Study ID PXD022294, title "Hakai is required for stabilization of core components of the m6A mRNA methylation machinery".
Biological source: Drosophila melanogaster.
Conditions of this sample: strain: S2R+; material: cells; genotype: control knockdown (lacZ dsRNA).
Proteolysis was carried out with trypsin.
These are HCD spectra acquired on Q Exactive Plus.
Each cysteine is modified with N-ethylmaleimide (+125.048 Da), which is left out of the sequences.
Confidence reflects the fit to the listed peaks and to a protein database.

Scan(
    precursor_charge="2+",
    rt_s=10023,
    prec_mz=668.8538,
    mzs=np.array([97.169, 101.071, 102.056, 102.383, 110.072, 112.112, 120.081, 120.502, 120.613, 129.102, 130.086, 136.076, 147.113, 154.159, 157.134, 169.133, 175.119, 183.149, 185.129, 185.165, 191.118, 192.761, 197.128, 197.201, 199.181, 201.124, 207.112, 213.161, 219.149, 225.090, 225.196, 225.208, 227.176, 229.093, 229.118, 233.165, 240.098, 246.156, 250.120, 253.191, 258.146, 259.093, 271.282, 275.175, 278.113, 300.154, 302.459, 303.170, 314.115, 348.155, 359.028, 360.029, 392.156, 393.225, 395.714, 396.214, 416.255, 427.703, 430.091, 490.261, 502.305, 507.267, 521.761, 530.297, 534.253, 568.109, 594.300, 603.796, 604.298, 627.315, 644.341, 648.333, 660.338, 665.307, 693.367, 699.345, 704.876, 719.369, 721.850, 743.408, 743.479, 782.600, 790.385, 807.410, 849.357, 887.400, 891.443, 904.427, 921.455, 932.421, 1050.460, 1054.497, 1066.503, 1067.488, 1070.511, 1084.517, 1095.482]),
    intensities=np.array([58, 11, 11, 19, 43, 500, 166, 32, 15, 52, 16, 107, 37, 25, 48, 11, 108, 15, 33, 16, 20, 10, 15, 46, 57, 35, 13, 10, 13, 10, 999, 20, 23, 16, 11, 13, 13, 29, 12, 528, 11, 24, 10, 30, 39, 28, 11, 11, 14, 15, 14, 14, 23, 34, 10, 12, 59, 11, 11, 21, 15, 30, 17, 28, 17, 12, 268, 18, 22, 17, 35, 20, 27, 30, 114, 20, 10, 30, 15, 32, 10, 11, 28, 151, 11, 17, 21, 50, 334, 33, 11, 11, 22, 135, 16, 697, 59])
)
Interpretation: [+26.0157]-LLYNNVSNFAR
Confidence: 65%
Competing matches: n/a
Measured neutral mass: 1335.693 Da
What each peak is:
- 112.112: a1
- 120.081: immonium F
- 136.076: immonium Y
- 175.119: y1
- 225.196: a2
- 229.093: int NN
- 246.156: y2
- 250.120: int YN-CO
- 253.191: b2
- 278.113: int YN
- 392.156: int YNN
- 393.225: y3
- 416.255: b3
- 502.305: a4
- 507.267: y4
- 530.297: b4
- 534.253: y9-NH3²⁺
- 594.300: y5
- 627.315: b5-NH3
- 644.341: b5
- 660.338: p-NH3²⁺
- 693.367: y6
- 743.408: b6
- 790.385: y7-NH3
- 807.410: y7
- 904.427: y8-NH3
- 921.455: y8
- 1066.503: y9-H2O
- 1067.488: y9-NH3
- 1084.517: y9